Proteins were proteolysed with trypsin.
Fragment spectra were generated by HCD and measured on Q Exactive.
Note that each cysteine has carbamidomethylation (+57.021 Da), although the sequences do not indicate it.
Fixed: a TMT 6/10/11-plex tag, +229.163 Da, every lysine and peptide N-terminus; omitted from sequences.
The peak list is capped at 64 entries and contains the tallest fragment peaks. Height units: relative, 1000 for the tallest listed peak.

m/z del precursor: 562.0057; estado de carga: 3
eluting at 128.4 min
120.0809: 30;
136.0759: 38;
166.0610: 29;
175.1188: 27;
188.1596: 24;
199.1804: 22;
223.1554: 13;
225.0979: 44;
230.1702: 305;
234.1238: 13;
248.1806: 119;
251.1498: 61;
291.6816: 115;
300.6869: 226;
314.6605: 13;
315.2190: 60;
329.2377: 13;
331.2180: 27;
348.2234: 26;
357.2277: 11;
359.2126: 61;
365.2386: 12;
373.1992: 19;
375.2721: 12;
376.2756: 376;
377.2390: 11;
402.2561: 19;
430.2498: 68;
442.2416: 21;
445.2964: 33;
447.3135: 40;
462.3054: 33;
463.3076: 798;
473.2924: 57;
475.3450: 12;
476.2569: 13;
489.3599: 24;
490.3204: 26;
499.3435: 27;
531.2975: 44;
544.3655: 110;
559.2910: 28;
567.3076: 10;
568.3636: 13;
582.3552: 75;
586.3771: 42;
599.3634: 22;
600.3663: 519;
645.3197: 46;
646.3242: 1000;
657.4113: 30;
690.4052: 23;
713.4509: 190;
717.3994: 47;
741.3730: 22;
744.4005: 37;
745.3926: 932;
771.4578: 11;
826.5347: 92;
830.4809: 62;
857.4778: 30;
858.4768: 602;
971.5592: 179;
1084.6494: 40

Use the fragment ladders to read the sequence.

From precursor m/z 562.0057 and charge 3+, the neutral mass comes to 1682.995 Da.

In the y series, reading runs from the C-terminus and begins at water plus a proton (19.018):
y1 376.2756: +357.2578 = K(+229.16)
y2 463.3076: +87.0320 = S
y3 600.3663: +137.0587 = H
y4 713.4509: +113.0846 = L/I
y5 826.5347: +113.0838 = L/I
From the end of the y ladder to the whole peptide (MH+): 857.47 = a gap that this step does not resolve

The b series goes from the N-terminus, and its starting value is a proton (1.007):
b1 359.2126: +358.2053 = E with the terminal +229.16
b2 430.2498: +71.0372 = A
b3 531.2975: +101.0477 = T
b4 646.3242: +115.0267 = D
b5 745.3926: +99.0684 = V
b6 858.4768: +113.0842 = L/I
b7 971.5592: +113.0824 = L/I
b8 1084.6494: +113.0902 = L/I
The whole peptide (MH+ - H2O) lies 581.34 above the last b ion, matching a gap that this step does not resolve

Match = EATDVIIIHSK, mass (calc.) = 1682.997 Da. The ladders do not distinguish L from I.

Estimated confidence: 99%
Annotated peaks: 223.16 -> y2-H2O²⁺; 225.10 -> int HS; 230.17 -> tag ion; 251.15 -> int IH; 291.68 -> y3-H2O²⁺; 300.69 -> y3²⁺; 331.22 -> a1; 348.22 -> y4-H2O²⁺; 357.23 -> y4²⁺; 359.21 -> b1; 376.28 -> y1; 402.26 -> a2; 430.25 -> b2; 445.30 -> y2-H2O; 463.31 -> y2; 531.30 -> b3; 582.36 -> y3-H2O; 600.37 -> y3; 646.32 -> b4; 713.45 -> y4; 717.40 -> a5; 745.39 -> b5; 826.53 -> y5; 830.48 -> a6; 858.48 -> b6; 971.56 -> b7; 1084.65 -> b8